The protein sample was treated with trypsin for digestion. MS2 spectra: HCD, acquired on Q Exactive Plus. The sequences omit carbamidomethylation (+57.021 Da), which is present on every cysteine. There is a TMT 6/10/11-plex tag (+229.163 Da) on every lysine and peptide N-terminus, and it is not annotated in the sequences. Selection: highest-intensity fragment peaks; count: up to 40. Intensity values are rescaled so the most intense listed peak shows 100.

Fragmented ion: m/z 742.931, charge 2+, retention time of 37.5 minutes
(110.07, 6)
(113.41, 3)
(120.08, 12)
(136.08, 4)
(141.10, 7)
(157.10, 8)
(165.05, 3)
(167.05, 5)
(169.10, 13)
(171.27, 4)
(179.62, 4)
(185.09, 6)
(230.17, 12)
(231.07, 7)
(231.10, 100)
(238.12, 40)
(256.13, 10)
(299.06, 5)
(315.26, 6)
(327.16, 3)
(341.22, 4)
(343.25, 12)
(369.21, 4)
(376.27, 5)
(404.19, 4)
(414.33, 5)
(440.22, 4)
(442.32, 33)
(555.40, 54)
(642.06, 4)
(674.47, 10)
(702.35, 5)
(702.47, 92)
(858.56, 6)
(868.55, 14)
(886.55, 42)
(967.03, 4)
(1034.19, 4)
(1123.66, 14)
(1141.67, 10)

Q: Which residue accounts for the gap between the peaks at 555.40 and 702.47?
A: The separation is 147.07, consistent with phenylalanine (F) at residue mass 147.07.

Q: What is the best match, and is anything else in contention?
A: LVLFPSPASLPD
Confidence: high

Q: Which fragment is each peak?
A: 231.10 -> y2; 702.47 -> b4; 555.40 -> b3; 886.55 -> b6; 238.12 -> int. SPA-H2O; 442.32 -> b2; 868.55 -> b6-H2O; 1123.66 -> b9-H2O; 169.10 -> int. PA; 343.25 -> b1; 230.17 -> cleaved tag; 120.08 -> immonium F; 1141.67 -> b9; 256.13 -> int. SPA; 674.47 -> a4; 157.10 -> int. PS-CO; 141.10 -> int. PA-CO; 315.26 -> a1; 858.56 -> a6; 185.09 -> int. PS; 414.33 -> a2; 369.21 -> int. PASL

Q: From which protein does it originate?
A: Interferon regulatory factor 3 (IRF3, Q90643), residues 323 to 334; it is shared, with other genes numbering 2.

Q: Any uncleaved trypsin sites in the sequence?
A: None were missed.

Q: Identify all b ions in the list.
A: b1, b2, b3, b4, b6 and b9.